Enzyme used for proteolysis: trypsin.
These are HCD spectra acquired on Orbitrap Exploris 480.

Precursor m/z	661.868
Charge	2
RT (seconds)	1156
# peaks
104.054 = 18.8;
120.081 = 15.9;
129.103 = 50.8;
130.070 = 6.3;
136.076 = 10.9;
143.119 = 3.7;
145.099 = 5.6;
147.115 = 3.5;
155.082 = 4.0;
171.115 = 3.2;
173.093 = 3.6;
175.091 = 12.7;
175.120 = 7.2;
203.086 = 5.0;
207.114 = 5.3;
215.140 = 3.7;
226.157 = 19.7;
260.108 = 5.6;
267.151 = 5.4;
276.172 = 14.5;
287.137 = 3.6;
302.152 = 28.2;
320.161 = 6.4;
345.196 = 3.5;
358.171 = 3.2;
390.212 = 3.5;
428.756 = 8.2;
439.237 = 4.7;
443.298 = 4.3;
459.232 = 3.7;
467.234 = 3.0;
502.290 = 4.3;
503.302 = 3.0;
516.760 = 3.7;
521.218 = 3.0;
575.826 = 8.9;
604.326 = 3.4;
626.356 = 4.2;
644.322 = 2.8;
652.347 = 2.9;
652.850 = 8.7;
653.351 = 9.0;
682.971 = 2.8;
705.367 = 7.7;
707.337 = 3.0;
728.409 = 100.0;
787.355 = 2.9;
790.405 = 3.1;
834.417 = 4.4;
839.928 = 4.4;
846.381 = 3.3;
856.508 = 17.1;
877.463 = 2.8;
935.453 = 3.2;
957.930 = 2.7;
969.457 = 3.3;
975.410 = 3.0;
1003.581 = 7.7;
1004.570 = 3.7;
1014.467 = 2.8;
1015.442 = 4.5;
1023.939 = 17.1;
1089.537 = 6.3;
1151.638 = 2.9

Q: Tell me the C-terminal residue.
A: R, arginine.

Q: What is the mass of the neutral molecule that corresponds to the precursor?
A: 1321.721 Da, obtained as 2 × (m/z − 1.00728).

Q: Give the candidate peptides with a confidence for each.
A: ATFFKPQGASLR 99%

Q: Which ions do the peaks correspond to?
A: 175.120 is y1; 503.302 is y5; 728.409 is y7; 856.508 is y8; 428.756 is y8^2+; 1003.581 is y9; 502.290 is y9^2+; 575.826 is y10^2+; 626.356 is y11^2+; 173.093 is b2; 320.161 is b3; 467.234 is b4; 877.463 is b8; 439.237 is b8^2+; 155.082 is b2-H2O; 302.152 is b3-H2O; 145.099 is a2; 652.850 is precursor-H2O^2+; 653.351 is precursor-NH3^2+; 226.157 is internal KP; 276.172 is internal FK; 120.081 is immonium F

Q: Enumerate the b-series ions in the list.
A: b2, b3, b4 and b8.

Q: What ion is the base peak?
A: The ion observed at m/z 728.409 is y7. It represents the last 7 residues (PQGASLR), charge 1+.

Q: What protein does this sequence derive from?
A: UPF0251 protein C3Y92_03360 (C3Y92_03360, A0A4P6HGU3, Solidesulfovibrio carbinolicus), residues 16 to 27.